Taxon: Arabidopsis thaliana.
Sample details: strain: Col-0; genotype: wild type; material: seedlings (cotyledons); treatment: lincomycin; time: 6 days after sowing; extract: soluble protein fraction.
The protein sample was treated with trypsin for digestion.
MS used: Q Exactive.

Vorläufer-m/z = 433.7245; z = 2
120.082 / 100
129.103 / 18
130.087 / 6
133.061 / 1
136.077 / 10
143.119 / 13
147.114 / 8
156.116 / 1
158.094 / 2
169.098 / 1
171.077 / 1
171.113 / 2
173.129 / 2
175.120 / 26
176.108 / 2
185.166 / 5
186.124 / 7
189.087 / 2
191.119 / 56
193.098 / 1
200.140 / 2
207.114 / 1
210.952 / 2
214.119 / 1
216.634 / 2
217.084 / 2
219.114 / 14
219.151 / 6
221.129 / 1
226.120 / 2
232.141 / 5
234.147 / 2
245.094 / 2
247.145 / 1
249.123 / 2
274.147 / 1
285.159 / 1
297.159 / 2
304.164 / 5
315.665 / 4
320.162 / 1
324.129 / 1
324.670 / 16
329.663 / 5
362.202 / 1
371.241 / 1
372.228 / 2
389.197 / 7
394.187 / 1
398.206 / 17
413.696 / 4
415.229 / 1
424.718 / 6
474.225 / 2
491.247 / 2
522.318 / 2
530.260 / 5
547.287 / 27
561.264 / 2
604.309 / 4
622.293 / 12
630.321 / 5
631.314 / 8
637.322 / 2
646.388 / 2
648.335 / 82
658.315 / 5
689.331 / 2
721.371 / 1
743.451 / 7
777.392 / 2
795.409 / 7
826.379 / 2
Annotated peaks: 120.082 (immonium F), 648.335 (y5), 191.119 (a2), 547.287 (y4), 175.120 (y1), 398.206 (y6(2+)), 324.670 (y5(2+)), 219.114 (b2), 631.314 (y5-NH3), 795.409 (y6), 389.197 (y6-H2O(2+)), 424.718 (parent-H2O(2+)), 304.164 (y2), 630.321 (y5-H2O), 530.260 (y4-NH3), 315.665 (y5-H2O(2+)), 474.225 (internal-TDKE), 158.094 (y1-NH3), 249.123 (internal-FT), 777.392 (y6-H2O), 217.084 (internal-TD), 189.087 (internal-TD-CO), 221.129 (internal-FT-CO), 274.147 (y4(2+)), 320.162 (b3), 415.229 (y3-NH3)
Call: AFTDKER (95%)
Modified residues: none; Monoisotopic mass: 865.4294 Da; Mass error: +5.8 ppm; Explained intensity: 71%; Bonds covered: 5 of 6; Specificity: one end was not made by the enzyme; Order not fixed by the main ion series: D4-K5